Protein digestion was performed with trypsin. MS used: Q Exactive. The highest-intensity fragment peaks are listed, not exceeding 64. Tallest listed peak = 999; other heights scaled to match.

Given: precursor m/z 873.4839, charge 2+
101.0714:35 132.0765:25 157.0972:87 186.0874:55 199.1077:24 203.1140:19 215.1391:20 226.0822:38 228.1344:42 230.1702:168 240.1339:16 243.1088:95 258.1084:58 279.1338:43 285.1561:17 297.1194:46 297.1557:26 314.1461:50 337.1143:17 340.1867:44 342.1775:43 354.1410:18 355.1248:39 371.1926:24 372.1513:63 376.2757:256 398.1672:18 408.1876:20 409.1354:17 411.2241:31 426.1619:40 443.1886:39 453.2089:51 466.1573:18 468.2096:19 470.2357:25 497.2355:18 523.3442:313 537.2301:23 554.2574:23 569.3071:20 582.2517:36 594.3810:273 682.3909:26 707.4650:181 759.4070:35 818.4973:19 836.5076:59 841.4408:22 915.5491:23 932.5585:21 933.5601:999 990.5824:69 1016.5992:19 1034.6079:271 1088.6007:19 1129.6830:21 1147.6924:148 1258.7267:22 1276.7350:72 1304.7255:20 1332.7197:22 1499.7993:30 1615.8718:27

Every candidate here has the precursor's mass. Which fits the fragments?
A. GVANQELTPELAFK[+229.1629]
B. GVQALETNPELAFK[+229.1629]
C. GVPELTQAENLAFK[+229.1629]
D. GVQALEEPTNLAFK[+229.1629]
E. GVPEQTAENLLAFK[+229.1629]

A - GVANQELTPELAFK[+229.1629]. Matched b and y ions: 13 for A, 8 for B, 6 for C, 6 for D and 6 for E.

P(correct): 0.99
Peak identities: imm. Q (101.0714); b2 (157.0972); int. AN (186.0874); int. TP (199.1077); int. LT (215.1391); b3 (228.1344); cleaved tag (230.1702); int. NQ (243.1088); int. QE (258.1084); int. VAN (285.1561); int. ANQ (314.1461); int. PEL (340.1867); b4 (342.1775); int. NQE-H2O (354.1410); int. QEL (371.1926); int. NQE (372.1513); y1 (376.2757); int. PELA (411.2241); int. ANQE (443.1886); b5-NH3 (453.2089); b5 (470.2357); y2 (523.3442); b6-NH3 (582.2517); y3 (594.3810); y4 (707.4650); y5-H2O (818.4973); y5 (836.5076); y6-H2O (915.5491); y6 (933.5601); y7-H2O (1016.5992); y7 (1034.6079); y8-H2O (1129.6830); y8 (1147.6924); y9-H2O (1258.7267); y9 (1276.7350)